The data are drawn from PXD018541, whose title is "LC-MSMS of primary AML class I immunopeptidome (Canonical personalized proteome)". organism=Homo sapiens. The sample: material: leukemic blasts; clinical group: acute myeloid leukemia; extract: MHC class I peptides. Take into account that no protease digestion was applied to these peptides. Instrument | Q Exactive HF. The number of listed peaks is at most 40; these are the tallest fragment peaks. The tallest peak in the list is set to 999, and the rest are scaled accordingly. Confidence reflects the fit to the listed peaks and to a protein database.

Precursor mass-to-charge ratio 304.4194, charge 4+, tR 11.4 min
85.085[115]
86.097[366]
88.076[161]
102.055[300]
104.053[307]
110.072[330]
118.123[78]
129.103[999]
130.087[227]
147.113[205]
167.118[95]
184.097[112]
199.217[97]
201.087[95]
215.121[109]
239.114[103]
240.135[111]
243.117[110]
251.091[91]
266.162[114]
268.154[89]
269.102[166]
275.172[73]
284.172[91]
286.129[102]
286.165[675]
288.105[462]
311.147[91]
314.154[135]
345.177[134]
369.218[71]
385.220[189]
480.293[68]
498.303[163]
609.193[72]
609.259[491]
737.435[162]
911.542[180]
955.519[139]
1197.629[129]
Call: KMAEEKLTHK
Est. probability: 99%
PTMs: none; Elemental formula: C52H91N15O16S; Backbone bonds with an ion: 5 of 9; Source protein: Stathmin (STMN1, P16949); Residues: 95-104
Interpreted peaks: imm. L/I 86.097, imm. E 102.055, imm. M 104.053, imm. H 110.072, y1-H2O 129.103, y1-NH3 130.087, y1 147.113, b2-NH3 243.117, y2-H2O 266.162, y2 284.172, b5-H2O(2+) 286.129, b3-NH3 314.154, y6-H2O(2+) 369.218, y3 385.220, y4-H2O 480.293, y4 498.303, y6-H2O 737.435, y8 955.519